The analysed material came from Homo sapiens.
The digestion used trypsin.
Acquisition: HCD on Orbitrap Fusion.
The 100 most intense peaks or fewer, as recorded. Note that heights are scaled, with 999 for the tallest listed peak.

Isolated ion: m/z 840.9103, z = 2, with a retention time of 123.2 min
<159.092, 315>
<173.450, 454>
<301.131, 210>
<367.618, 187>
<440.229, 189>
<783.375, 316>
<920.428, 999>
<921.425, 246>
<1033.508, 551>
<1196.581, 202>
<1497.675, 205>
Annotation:
783.38	y(6)
920.43	y(7) +H
1033.51	y(8) +I
1196.58	y(9) +Y
301.13	int(WN)
159.09	immonium W
921.43	y(7) 13C
Possible peptides:
1) AIWNYIHC[Carbamidomethyl]MFGIR: 90%
PTMs: carbamidomethylation on C8 | Elemental formula: C78H113N21O17S2 | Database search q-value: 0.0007 | Protein: Sestrin-1 (SESN1, Q9Y6P5) | Species: Homo sapiens | Residues the ladder does not order: A1-N4, C8-R13